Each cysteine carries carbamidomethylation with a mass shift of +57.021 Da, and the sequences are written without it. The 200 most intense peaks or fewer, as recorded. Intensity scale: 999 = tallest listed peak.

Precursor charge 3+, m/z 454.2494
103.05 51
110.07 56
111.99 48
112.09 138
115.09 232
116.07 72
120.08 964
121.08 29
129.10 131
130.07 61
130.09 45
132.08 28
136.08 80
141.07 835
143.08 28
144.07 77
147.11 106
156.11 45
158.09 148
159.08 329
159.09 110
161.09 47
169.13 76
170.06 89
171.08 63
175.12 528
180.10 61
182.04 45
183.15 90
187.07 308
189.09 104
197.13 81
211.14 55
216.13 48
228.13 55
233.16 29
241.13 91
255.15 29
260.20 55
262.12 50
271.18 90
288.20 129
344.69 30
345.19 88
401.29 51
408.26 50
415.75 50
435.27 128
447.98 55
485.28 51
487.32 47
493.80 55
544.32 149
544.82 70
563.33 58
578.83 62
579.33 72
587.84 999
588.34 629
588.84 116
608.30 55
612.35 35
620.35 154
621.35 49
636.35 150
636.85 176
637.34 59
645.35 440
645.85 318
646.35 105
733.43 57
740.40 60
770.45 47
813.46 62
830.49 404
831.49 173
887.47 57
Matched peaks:
| m/z | ion |
|---|---|
| 175.12 | y1 |
| 288.20 | y2 |
| 435.27 | y3 |
| 563.33 | y4 |
| 620.35 | y5 |
| 733.43 | y6 |
| 830.49 | y7 |
| 415.75 | y7 2+ |
| 493.80 | y8 2+ |
| 544.32 | y9 2+ |
| 587.84 | y10 2+ |
| 645.35 | y11 2+ |
| 187.07 | b2 |
| 158.09 | y1-NH3 |
| 271.18 | y2-NH3 |
| 813.46 | y7-NH3 |
| 485.28 | y8-NH3 2+ |
| 578.83 | y10-H2O 2+ |
| 636.35 | y11-H2O 2+ |
| 159.08 | a2 |
| 161.09 | internal ST-CO |
| 171.08 | internal ST-H2O |
| 183.15 | internal PL-CO |
| 189.09 | internal ST |
| 211.14 | internal PL |
| 345.19 | internal STR |
| 112.09 | imm R-NH3 |
| 120.08 | imm F |
| 121.08 | imm F M+1 |
| 544.82 | y9 2+ M+1 |
| 579.33 | y10-H2O 2+ M+1 |
| 588.34 | y10 2+ M+1 |
| 588.84 | y10 2+ M+2 |
| 621.35 | y5 M+1 |
| 636.85 | y11-H2O 2+ M+1 |
| 637.34 | y11-H2O 2+ M+2 |
| 645.85 | y11 2+ M+1 |
| 646.35 | y11 2+ M+2 |
| 831.49 | y7 M+1 |
Matches:
* ADSTRPLGQFLR, 99%
Mods: none
Calculated mass: 1359.7259 Da
Precursor mass error: +0.3 ppm
Matched intensity: 71%
Cleavages seen: 11 of 11
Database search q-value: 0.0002
Organism: Synechococcus elongatus
Measured neutral mass: 1359.726 Da

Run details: Sample origin: Synechococcus elongatus PCC 7942 = FACHB-805. Sample conditions: strain: PCC 7942; material: isolated thylakoid membranes; genotype: wild type; medium: BG11; treatment: growth light (40 µmol photons m-2 s-1); time: 14 days. Proteolysis was carried out with trypsin. Recorded on Q Exactive.